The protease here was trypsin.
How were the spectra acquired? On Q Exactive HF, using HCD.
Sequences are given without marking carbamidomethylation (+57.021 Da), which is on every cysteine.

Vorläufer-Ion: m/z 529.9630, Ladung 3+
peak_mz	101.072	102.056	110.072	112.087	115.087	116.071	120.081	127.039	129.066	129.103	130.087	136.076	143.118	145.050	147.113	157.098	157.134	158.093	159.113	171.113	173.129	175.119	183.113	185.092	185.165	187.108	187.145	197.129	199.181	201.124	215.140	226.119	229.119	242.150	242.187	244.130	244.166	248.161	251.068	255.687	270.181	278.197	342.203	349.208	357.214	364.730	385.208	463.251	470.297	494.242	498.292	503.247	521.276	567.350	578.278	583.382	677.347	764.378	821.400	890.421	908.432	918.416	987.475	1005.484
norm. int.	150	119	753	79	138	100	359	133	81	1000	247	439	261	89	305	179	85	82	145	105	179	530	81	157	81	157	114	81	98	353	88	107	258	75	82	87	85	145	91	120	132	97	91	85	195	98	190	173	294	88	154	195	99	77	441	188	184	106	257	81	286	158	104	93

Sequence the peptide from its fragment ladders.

Precursor neutral mass is 1586.867 Da (m/z 529.9630, charge state 3+).

y series, read from the C-terminus, beginning at water plus a proton (19.018):
y1 147.113: +128.095 = K
y2 248.161: +101.048 = T
y3 349.208: +101.047 = T
y4 463.251: +114.043 = N
y5 578.278: +115.027 = D
y6 677.347: +99.069 = V
y7 764.378: +87.031 = S
y8 821.400: +57.022 = G
y9 908.432: +87.032 = S
y10 1005.484: +97.052 = P
Step from the final y ion to the whole peptide (MH+): 582.39 = a gap of unknown composition

We read the b series from the N-terminus, starting from a proton (1.007):
b2 242.187: +241.180 = a gap, perhaps K + L/I
b3 357.214: +115.027 = D
b4 470.297: +113.083 = L/I
b5 583.382: +113.085 = L/I

The steps fix [gap 241.180]DLLPSGSVDNTTK, where a mass stands for residues that they leave open. Any L could be I.

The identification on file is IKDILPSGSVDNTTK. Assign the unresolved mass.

The gap of 241.180 is IK, calculated 241.179.
Calculated mass 1586.852 Da; observed 1586.867 Da.

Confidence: 0.99
Ions assigned: y_2-NH3 2+ (116.071), y_1-H2O (129.103), y_1-NH3 (130.087), y_1 (147.113), int(GSV-H2O) (226.119), b_2 (242.187), int(GSV) (244.130), y_2 (248.161), int(DIL) (342.203), y_3 (349.208), b_3 (357.214), y_4 (463.251), b_4 (470.297), y_10-H2O 2+ (494.242), y_10 2+ (503.247), y_5 (578.278), b_5 (583.382), y_6 (677.347), y_7 (764.378), y_8 (821.400), y_9-H2O (890.421), y_9 (908.432), y_10-H2O (987.475), y_10 (1005.484)